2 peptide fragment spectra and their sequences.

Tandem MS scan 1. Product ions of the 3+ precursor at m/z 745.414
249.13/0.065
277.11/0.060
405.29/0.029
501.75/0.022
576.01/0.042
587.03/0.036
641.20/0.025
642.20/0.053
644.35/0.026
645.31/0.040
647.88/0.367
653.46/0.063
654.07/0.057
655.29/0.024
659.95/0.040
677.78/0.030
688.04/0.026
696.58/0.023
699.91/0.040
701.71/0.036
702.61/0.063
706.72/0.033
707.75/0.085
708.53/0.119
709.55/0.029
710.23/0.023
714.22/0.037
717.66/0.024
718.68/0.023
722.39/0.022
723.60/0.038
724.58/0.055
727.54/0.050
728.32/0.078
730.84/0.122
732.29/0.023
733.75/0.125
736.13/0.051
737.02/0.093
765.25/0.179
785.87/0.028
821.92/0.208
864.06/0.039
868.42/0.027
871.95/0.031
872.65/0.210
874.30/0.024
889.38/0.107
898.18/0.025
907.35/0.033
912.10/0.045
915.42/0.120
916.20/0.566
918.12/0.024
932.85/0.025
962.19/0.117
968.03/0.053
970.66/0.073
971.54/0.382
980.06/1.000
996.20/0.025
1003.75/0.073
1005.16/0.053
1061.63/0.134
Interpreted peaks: 587.03 -> y10 2+, 644.35 -> y11 2+ +D, 708.53 -> y12 2+ +Q, 765.25 -> y13 2+ +L, 821.92 -> y14 2+ +L, 871.95 -> y15 2+ +T, 915.42 -> y16 2+ +S, 707.75 -> y18 3+ +YQ, 277.11 -> b2 +LY, 405.29 -> b3 +Q, 916.20 -> b16 2+, 971.54 -> b17-H2O 2+, 249.13 -> a2
Best candidate: LYQSTLLQDGLKDLLEEKK (99%)
Theoretical neutral mass: 2233.2206 Da

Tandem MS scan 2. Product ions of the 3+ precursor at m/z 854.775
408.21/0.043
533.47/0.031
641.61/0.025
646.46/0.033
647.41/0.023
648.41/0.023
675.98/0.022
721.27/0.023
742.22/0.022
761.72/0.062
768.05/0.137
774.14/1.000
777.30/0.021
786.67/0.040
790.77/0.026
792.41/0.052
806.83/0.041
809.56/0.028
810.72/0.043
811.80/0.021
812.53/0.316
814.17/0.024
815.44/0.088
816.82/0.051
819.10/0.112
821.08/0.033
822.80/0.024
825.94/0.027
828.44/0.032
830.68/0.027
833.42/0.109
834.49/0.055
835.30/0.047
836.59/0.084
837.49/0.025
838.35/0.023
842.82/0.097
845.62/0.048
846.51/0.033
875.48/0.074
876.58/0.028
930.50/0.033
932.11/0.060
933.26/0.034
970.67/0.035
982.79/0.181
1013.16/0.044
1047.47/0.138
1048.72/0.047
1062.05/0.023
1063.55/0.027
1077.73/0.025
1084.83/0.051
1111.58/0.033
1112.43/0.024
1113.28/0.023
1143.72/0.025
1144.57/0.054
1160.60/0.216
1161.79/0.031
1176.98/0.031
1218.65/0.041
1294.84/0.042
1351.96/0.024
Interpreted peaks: 815.44 -> y8, 930.50 -> y9 +D, 819.10 -> y15 2+, 875.48 -> y16 2+ +L, 932.11 -> y17 2+ +I, 982.79 -> y18 2+ +T, 1047.47 -> y19 2+ +E, 1160.60 -> y21 2+ +PE, 774.14 -> y21 3+, 812.53 -> y22 3+ +D
Best candidate: GADPEETILNAFKVFDPEGKGSLK (99%)
Theoretical neutral mass: 2561.3013 Da

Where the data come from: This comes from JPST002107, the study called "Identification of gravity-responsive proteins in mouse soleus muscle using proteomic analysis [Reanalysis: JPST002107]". The sample derives from Mus musculus. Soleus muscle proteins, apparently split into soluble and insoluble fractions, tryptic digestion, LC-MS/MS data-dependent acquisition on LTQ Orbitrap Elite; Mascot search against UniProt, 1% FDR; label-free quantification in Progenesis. Protease: trypsin. Instrument = LTQ Orbitrap Elite; fragmentation = CID. Fragment masses are of low resolution, good to about 0.5 m/z.